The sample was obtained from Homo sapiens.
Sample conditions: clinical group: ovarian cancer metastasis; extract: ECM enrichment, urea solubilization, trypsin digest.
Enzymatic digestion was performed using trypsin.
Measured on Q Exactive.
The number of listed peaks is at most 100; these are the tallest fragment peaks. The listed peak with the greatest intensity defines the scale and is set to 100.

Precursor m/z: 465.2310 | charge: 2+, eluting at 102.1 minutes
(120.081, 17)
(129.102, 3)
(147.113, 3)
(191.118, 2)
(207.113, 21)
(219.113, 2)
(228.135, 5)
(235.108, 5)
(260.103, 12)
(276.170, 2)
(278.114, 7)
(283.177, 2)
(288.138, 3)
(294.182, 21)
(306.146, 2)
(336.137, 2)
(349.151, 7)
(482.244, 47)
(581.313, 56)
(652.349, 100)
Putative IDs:
1. (+43.01)-SFAVGMFK (prob. 90%)
Modified residues: carbamylation on the N-terminus; Molecular formula: C43H64N10O11S; Calculated mass: 928.4477 Da; Precursor error: -0.2 ppm; Share of listed intensity explained: 90%; Backbone bonds with an ion: 5 of 7; Protein match: Very long-chain specific acyl-CoA dehydrogenase, mitochondrial (ACADVL, P49748); Protein positions: 72-79; Taxon: Homo sapiens; Observed mass: 928.447 Da; Residues whose order the peaks leave open: S1-F2, G5-M6
Assignments:
120.081  Imm-F
129.102  y1-H2O
147.113  y1
191.118  internal-FA-CO
219.113  internal-FA
228.135  internal-AVG
260.103  b2-H2O
276.170  y2-H2O
278.114  b2
288.138  internal-VGM
294.182  y2
336.137  internal-GMF
349.151  b3
482.244  y4
581.313  y5
652.349  y6